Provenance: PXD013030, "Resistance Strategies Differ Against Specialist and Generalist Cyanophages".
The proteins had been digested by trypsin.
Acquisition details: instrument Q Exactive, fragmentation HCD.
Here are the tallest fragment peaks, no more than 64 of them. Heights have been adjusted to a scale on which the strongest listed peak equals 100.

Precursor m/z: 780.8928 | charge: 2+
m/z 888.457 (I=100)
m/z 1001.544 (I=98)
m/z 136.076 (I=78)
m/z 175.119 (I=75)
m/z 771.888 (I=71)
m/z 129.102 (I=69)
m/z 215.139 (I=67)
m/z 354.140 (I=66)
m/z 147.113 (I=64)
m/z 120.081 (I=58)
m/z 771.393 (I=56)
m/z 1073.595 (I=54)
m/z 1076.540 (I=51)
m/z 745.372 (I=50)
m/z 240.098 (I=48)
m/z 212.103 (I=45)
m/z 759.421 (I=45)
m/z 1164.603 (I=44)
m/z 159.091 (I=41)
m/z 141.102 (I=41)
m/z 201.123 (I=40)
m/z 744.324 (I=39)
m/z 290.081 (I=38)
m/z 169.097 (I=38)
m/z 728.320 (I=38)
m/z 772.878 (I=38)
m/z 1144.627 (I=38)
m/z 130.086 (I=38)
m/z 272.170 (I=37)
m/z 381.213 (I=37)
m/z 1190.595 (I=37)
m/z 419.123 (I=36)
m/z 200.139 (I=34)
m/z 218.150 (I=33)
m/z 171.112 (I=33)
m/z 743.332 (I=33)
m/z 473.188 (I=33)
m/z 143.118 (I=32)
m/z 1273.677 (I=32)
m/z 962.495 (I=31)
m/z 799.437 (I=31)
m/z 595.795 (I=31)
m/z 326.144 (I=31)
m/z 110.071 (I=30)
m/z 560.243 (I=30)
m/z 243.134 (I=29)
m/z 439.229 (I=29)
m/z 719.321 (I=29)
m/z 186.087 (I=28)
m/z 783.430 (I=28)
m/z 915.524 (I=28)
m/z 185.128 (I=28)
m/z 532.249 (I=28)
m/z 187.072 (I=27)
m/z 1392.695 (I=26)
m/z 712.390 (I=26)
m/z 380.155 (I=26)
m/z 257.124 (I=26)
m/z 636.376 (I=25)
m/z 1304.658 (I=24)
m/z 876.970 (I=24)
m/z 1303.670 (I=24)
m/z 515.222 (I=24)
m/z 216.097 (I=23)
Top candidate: APNNYIEAQNWLK
Probability correct: 0.99
Alternatives: none close
Mods: none; Chemical formula: C71H105N19O21; Cleavages seen: 7 of 12; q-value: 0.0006; Neutral mass: 1559.771 Da; Termini: one end was not made by the enzyme
Fragment matches: y(1)-H2O 129.102, y(1)-NH3 130.086, imm. Y 136.076, a(2) 141.102, y(1) 147.113, imm. W 159.091, b(2) 169.097, internal-PNN 326.144, b(4)-NH3 380.155, a(5) 532.249, b(5) 560.243, y(12) 2+ 745.372, y(6) 759.421, prec-H2O 2+ 771.888, y(7) 888.457, y(8) 1001.544, y(9) 1164.603, y(11) 1392.695